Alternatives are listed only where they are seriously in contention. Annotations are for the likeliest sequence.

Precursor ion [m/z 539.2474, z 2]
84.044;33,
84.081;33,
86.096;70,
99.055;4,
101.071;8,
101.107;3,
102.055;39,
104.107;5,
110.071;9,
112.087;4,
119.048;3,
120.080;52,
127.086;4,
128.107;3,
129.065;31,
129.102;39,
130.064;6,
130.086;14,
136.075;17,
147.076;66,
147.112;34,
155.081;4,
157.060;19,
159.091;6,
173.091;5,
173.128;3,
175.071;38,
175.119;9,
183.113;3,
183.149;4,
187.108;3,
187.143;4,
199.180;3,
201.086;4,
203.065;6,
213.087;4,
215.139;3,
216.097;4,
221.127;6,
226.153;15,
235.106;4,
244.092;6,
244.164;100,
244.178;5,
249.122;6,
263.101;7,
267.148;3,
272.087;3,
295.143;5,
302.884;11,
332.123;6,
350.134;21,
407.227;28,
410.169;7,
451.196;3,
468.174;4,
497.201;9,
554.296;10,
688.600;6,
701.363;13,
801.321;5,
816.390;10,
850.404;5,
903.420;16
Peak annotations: 147.112 = y1 +K, 244.164 = y2 +P, 407.227 = y3 +Y, 554.296 = y4 +F, 701.363 = y5 +F, 816.390 = y6 +D, 903.420 = y7 +S, 175.071 = b2 +SS, 129.102 = y1-18, 130.086 = y1-17, 226.153 = y2-18, 157.060 = b2-18, 244.092 = b3-18, 147.076 = a2, 203.065 = int SD, 235.106 = int DF-28, 263.101 = int DF, 267.148 = int FF-28, 295.143 = int FF, 332.123 = int SDF-18, 350.134 = int SDF, 410.169 = int DFF, 497.201 = int SDFF, 84.081 = immonium K-17, 101.107 = immonium K, 120.080 = immonium F, 136.075 = immonium Y
Rank 1: SSSDFFYPK - 99%
Share of listed intensity explained: 64%; Cleavages seen: 7 of 8; From protein: Actin-binding LIM protein 1 (Ablim1, Q8K4G5); Residues: 354-362; Species: Mus musculus

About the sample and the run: The material is from Mus musculus. Recorded for this sample: genotype: wild type; treatment: anti-DBT antibody pull-down. Digestion: trypsin. Precursors were fragmented using HCD; instrument: Q Exactive.